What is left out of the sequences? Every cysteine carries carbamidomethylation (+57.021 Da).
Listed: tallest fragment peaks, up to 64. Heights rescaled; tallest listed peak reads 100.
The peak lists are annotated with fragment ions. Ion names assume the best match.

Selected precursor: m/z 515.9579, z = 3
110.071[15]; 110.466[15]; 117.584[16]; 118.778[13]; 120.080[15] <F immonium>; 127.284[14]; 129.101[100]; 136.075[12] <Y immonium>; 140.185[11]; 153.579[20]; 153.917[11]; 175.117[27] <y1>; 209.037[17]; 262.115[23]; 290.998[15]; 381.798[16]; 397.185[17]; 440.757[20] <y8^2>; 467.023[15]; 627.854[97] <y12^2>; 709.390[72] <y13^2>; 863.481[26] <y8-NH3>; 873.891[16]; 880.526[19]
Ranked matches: {"KYGGFIPGIRPGQR": "very likely"}
Modified residues: none
Calculated mass: 1544.8576 Da
Precursor mass error: -3.7 ppm
Bonds covered: 4 of 13
Source protein: Protein translocase subunit SecY (secY, A0A0K2G9W1)
Taxon: Nitrospira moscoviensis

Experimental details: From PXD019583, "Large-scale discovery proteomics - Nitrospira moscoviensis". Sample origin: Nitrospira moscoviensis. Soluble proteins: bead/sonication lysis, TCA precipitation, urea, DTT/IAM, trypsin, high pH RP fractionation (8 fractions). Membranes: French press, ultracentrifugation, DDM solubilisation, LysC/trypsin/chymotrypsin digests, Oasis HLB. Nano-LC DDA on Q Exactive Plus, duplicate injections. The sample: run type: fraction series; strain: M-1; genome: NZ_CP011801.1; material: cells; medium: NOB mineral salts medium with nitrite; setting: membrane bioreactor, steady state; extract: soluble protein fraction, high pH reversed-phase fractionated; fraction: high pH fraction 7. Enzyme: trypsin.